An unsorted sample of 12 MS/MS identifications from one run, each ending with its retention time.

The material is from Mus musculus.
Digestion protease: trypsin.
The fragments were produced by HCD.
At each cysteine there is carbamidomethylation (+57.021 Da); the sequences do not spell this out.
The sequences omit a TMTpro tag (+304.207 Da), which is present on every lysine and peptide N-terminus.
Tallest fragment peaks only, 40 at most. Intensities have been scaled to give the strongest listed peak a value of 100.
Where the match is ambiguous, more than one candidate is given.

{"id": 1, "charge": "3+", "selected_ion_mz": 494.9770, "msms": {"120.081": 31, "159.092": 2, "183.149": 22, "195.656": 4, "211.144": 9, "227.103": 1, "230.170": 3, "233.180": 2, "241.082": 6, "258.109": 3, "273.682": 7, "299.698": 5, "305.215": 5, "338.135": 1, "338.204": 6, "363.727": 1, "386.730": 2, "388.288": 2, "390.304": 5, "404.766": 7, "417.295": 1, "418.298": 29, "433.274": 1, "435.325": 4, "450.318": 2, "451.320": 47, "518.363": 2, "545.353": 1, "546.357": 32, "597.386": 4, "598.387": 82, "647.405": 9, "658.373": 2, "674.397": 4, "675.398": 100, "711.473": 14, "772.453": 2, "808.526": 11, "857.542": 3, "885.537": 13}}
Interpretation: IQEPLFK [almost certain]
Peak identities: 120.081 Imm-F, 183.149 int PL-CO, 211.144 int PL, 227.103 int EP, 258.109 int QE, 299.698 y2^2, 305.215 whole tag, 390.304 a1, 404.766 y4^2, 418.298 b1, 451.320 y1, 518.363 a2, 546.357 b2, 598.387 y2, 647.405 a3, 658.373 b3-NH3, 675.398 b3, 711.473 y3, 772.453 b4, 808.526 y4, 857.542 a5, 885.537 b5
Retention time: 64.5 min

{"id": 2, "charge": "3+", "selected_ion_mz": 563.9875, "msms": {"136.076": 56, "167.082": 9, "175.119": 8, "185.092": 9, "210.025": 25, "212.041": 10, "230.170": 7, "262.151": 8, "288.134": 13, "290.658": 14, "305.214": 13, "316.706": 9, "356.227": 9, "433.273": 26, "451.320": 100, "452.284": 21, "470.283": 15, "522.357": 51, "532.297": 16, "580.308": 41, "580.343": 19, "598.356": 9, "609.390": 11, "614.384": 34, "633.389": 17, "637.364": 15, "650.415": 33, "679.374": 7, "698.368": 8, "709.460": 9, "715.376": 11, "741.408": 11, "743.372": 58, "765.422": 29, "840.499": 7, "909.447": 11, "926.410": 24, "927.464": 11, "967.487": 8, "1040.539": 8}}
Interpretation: QM(ox)YPSIQAK [almost certain]
Peak identities: 136.076 Imm-Y, 167.082 int PS-H2O, 185.092 int PS, 305.214 whole tag, 433.273 b1, 451.320 y1, 522.357 y2, 580.308 b2, 633.389 y3-NH3, 650.415 y3, 679.374 b3-CH4SO, 715.376 a3, 743.372 b3, 909.447 b5-H2O, 927.464 b5, 1040.539 b6
Retention time: 39.6 min

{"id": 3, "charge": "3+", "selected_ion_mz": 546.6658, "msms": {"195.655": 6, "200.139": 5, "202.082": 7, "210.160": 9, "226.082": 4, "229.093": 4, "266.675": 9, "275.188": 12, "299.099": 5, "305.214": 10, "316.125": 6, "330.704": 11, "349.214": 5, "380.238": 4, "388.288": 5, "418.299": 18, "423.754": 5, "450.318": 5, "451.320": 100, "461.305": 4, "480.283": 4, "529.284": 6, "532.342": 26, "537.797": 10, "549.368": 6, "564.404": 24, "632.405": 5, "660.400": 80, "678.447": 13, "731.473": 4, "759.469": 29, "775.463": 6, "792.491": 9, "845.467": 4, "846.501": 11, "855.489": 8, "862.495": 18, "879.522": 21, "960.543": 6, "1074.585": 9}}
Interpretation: LNQVSNNIK [almost certain]
Peak identities: 202.082 int SN, 229.093 int NN, 305.214 whole tag, 316.125 int SNN, 418.299 b1, 451.320 y1, 532.342 b2, 564.404 y2, 632.405 a3, 660.400 b3, 678.447 y3, 731.473 a4, 759.469 b4, 775.463 y4-NH3, 792.491 y4, 846.501 b5, 862.495 y5-NH3, 879.522 y5, 960.543 b6, 1074.585 b7
Retention time: 43.9 min

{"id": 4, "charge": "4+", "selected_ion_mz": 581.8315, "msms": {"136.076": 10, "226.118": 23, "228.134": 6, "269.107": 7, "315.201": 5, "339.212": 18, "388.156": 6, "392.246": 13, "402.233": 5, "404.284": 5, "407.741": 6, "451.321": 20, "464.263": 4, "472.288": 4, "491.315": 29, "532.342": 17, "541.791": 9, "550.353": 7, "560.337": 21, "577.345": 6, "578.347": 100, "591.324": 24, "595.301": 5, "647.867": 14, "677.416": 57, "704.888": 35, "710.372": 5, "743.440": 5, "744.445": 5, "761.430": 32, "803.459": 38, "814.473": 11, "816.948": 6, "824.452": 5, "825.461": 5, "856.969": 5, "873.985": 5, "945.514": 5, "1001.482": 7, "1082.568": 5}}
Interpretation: SVSPQLNLVHMHPEK [almost certain]
Peak identities: 226.118 int PQ, 228.134 int LN, 269.107 int HM, 339.212 y3^2, 392.246 b1, 407.741 y4^2, 451.321 y1, 464.263 int NLVH, 491.315 b2, 541.791 y6^2, 550.353 a3, 560.337 b3-H2O, 578.347 b3, 591.324 y7^2, 647.867 y8^2, 677.416 y3, 704.888 y9^2, 761.430 y10^2, 803.459 b5, 814.473 y4, 816.948 y11-NH3^2, 824.452 b12^2, 825.461 y11^2, 873.985 y12^2, 945.514 y5, 1082.568 y6
Retention time: 57.0 min

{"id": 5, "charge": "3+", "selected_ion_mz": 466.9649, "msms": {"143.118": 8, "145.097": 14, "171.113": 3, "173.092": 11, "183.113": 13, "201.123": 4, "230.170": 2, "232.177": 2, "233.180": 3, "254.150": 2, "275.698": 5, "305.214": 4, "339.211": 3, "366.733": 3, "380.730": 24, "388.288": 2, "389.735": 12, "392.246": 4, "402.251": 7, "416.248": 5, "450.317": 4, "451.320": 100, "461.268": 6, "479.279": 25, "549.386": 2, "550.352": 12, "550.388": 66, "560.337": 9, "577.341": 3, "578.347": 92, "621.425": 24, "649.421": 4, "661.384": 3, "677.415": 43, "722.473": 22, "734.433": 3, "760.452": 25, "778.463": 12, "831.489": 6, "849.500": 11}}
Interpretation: SSVVTAVK [almost certain]
Peak identities: 143.118 int AV-CO, 145.097 int TA-CO, 171.113 int AV, 173.092 int TA, 183.113 int VT-H2O, 201.123 int VT, 275.698 y2^2, 305.214 whole tag, 392.246 b1, 451.320 y1, 461.268 b2-H2O, 479.279 b2, 550.352 a3, 550.388 y2, 560.337 b3-H2O, 578.347 b3, 621.425 y3, 649.421 a4, 677.415 b4, 722.473 y4, 760.452 b5-H2O, 778.463 b5, 831.489 b6-H2O, 849.500 b6
Retention time: 40.3 min

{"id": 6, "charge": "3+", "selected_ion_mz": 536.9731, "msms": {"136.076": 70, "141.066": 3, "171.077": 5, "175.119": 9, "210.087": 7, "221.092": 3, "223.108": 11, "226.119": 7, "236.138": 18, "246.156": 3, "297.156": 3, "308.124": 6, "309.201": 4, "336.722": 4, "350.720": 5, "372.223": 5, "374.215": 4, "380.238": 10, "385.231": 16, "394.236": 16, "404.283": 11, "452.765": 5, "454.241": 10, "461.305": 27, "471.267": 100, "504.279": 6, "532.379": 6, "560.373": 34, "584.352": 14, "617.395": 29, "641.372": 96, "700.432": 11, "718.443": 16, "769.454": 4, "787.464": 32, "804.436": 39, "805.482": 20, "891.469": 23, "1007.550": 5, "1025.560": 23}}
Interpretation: VGVGTSYGLPQAR [almost certain]
Peak identities: 136.076 Imm-Y, 175.119 y1, 221.092 int YG, 226.119 int PQ, 236.138 y4^2, 246.156 y2, 297.156 int PQA, 308.124 int SYG, 374.215 y3, 404.283 b1, 454.241 y4-NH3, 461.305 b2, 471.267 y4, 532.379 a3, 560.373 b3, 584.352 y5, 617.395 b4, 641.372 y6, 700.432 b5-H2O, 718.443 b5, 787.464 b6-H2O, 804.436 y7, 805.482 b6, 891.469 y8, 1007.550 b8-H2O, 1025.560 b8
Retention time: 46.9 min

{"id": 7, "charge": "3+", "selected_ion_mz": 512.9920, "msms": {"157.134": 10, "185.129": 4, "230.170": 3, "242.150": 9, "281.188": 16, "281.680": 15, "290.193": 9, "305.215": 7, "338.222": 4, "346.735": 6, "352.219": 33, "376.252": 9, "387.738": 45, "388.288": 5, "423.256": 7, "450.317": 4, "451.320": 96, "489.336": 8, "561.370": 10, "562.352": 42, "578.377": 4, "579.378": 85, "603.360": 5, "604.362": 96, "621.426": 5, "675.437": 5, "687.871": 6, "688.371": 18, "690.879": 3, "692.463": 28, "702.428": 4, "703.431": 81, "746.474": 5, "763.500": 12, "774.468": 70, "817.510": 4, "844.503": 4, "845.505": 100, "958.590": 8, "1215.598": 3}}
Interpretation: ALDVAALQK [almost certain]
Peak identities: 157.134 int AL-CO, 185.129 int AL, 242.150 int LQ, 281.680 y2-NH3^2, 290.193 y2^2, 305.215 whole tag, 338.222 y3-NH3^2, 346.735 y3^2, 376.252 b1, 451.320 y1, 489.336 b2, 561.370 y2-H2O, 562.352 y2-NH3, 579.378 y2, 604.362 b3, 675.437 y3-NH3, 692.463 y3, 703.431 b4, 746.474 y4-NH3, 763.500 y4, 774.468 b5, 817.510 y5-NH3, 845.505 b6, 958.590 b7
Retention time: 62.5 min

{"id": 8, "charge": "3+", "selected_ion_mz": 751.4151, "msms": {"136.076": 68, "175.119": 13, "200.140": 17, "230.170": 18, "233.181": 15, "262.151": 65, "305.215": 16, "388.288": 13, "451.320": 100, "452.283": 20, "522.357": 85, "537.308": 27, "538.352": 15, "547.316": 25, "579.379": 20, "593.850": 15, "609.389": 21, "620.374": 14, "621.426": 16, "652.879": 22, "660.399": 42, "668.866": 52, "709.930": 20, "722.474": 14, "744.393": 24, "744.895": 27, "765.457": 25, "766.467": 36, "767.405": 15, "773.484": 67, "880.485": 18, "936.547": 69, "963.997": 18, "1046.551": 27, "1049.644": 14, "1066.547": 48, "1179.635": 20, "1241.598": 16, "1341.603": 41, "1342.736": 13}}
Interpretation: QNILYHLGEDWQK [almost certain]
Peak identities: 136.076 Imm-Y, 305.215 whole tag, 451.320 y1, 537.308 b6^2, 547.316 b2, 579.379 y2, 593.850 b7^2, 660.399 b3, 744.393 b10^2, 744.895 b10^2+i, 765.457 y3, 773.484 b4, 880.485 y4, 936.547 b5, 1066.547 y6, 1179.635 y7
Retention time: 72.2 min

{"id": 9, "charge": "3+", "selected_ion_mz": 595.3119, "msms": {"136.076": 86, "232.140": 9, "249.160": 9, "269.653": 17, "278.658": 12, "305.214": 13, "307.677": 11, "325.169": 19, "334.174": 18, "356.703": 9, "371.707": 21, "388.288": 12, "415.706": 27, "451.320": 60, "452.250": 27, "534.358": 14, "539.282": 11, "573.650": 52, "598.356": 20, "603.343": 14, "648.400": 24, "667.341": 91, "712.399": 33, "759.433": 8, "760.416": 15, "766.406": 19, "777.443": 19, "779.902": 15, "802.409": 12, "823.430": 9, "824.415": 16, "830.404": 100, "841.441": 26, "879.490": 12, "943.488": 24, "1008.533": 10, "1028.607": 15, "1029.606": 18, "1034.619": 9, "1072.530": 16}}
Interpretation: M(ox)SQYLENM(ox)K [almost certain]
Peak identities: 136.076 Imm-Y, 305.214 whole tag, 356.703 y3^2, 451.320 y1, 452.250 b1, 534.358 y2-CH4SO, 539.282 b2, 598.356 y2, 603.343 b3-CH4SO, 648.400 y3-CH4SO, 667.341 b3, 712.399 y3, 766.406 b4-CH4SO, 777.443 y4-CH4SO, 802.409 a4, 823.430 y4-H2O, 824.415 y4-NH3, 830.404 b4, 841.441 y4, 879.490 b5-CH4SO, 943.488 b5, 1008.533 b6-CH4SO, 1072.530 b6
Retention time: 32.2 min

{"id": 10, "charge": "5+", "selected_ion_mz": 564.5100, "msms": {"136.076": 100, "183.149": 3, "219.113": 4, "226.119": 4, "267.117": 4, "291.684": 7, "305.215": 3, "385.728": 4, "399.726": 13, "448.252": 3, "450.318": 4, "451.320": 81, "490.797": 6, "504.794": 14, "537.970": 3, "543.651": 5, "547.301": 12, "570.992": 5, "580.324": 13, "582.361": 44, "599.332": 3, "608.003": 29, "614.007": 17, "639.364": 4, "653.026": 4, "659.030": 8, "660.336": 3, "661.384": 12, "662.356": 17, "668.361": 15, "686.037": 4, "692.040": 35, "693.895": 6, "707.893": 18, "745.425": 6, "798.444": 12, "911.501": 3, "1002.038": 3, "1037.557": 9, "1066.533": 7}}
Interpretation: QLDHPLPTAHPQVTYAYMK [almost certain]
Peak identities: 136.076 Imm-Y, 226.119 int PQ, 291.684 y2^2, 305.215 whole tag, 399.726 b4^2, 448.252 b5^2, 451.320 y1, 504.794 b6^2, 547.301 b12^3, 580.324 b13^3, 582.361 y2, 614.007 b14^3, 639.364 b9^2, 660.336 int PQVTYA, 661.384 b3, 668.361 b15^3, 692.040 b16^3, 707.893 b10^2, 745.425 y3, 798.444 b4, 911.501 b14-H2O^2, 1002.038 b15^2, 1037.557 b16^2
Retention time: 62.9 min

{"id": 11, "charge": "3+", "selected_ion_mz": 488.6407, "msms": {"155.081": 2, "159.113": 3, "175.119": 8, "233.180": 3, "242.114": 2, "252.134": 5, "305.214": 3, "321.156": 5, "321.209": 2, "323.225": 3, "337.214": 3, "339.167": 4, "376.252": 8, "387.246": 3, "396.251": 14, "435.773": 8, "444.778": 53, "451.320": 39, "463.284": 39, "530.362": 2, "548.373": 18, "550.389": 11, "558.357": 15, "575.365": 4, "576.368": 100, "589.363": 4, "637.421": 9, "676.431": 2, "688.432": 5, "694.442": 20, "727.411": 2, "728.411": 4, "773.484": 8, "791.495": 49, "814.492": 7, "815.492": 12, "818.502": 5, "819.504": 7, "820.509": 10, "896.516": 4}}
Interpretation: ASLPPGSVK [almost certain]
Peak identities: 155.081 int PG, 242.114 int PGS, 252.134 int PPG, 305.214 whole tag, 339.167 int PPGS, 376.252 b1, 387.246 y5-H2O^2, 396.251 y5^2, 435.773 y6-H2O^2, 444.778 y6^2, 451.320 y1, 463.284 b2, 548.373 a3, 550.389 y2, 558.357 b3-H2O, 576.368 b3, 637.421 y3, 676.431 y4-H2O, 694.442 y4, 773.484 y5-H2O, 791.495 y5, 896.516 b7-H2O
Retention time: 39.9 min

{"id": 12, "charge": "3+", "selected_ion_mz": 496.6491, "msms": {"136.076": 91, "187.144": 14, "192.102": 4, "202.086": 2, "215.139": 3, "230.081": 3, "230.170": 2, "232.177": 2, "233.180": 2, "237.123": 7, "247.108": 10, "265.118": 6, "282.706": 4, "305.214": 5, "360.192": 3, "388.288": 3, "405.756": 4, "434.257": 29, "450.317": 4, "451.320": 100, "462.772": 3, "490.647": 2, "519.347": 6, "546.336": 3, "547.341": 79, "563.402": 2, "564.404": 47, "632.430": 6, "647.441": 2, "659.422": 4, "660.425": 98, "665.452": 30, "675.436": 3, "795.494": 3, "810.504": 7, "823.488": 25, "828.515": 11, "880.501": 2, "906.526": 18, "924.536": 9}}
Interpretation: EIIYTLK [highly likely]
Peak identities: 136.076 Imm-Y, 187.144 int TL-CO, 215.139 int TL, 237.123 int YT-CO, 247.108 int YT-H2O, 265.118 int YT, 282.706 y2^2, 305.214 whole tag, 405.756 y4-H2O^2, 434.257 b1, 451.320 y1, 490.647 precursor-H2O^3, 519.347 a2, 547.341 b2, 564.404 y2, 632.430 a3, 647.441 y3-H2O, 660.425 b3, 665.452 y3, 795.494 a4, 810.504 y4-H2O, 823.488 b4, 828.515 y4, 906.526 b5-H2O, 924.536 b5
Retention time: 68.1 min